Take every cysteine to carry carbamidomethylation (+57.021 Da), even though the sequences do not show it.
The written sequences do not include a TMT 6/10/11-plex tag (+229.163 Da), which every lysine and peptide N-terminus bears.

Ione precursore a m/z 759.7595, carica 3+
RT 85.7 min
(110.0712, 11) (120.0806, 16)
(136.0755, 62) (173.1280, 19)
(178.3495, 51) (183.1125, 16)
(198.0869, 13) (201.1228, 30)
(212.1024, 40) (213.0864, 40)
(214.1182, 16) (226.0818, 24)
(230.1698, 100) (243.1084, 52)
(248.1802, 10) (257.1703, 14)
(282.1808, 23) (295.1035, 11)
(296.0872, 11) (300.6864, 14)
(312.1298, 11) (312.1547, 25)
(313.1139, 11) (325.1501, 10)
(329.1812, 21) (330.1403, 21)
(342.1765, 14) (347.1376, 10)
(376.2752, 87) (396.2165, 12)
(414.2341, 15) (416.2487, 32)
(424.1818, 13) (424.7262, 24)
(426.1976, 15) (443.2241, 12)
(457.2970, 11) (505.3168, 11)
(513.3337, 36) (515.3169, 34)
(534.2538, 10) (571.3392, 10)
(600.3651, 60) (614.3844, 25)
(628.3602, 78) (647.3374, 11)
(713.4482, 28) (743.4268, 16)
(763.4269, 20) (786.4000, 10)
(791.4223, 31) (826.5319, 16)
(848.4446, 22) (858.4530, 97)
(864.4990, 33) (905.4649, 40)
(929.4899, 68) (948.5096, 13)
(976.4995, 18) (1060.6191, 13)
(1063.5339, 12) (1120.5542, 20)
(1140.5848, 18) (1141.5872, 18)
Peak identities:
cleaved tag	230.1698
b(5)	858.4530
y(1)	376.2752
b(6)	929.4899
y(3)	600.3651
y(2)	513.3337
b(2)	515.3169
b(1)	416.2487
y(4)	713.4482
internal-PDV	312.1547
b(3)	614.3844
b(8) isotope	1141.5872
b(8)	1140.5848
y(5)	826.5319
b(4)	743.4268
internal-NPDV	426.1976
y(3)++	300.6864
y(2)++	257.1703
internal-PNPD	424.1818
imm H	110.0712
Sequences that fit:
#1 WVVEDAPNPDVLLSHK (high, 99%)
Modifications: only the fixed ones; Precursor mass error: -0.2 ppm; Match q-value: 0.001; Protein: Protein Niban 1 (NIBAN1, Q9BZQ8); Position in protein: 893-908; Organism: Homo sapiens

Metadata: Species in the dataset: Homo sapiens and Mus musculus. Cryo-pulverized tumors lysed in 8M urea, LysC/trypsin digested, TMT11 labelled, high-pH RP fractionated (96 to 25 fractions); Fe-NTA phosphopeptide enrichment; Easy-nLC 1200 with Orbitrap Fusion Lumos, HCD. Sample conditions: material: patient-derived xenograft tumor; clinical group: ER-positive breast cancer; fraction: 05. Digest: trypsin. For these spectra the fragmentation method was HCD.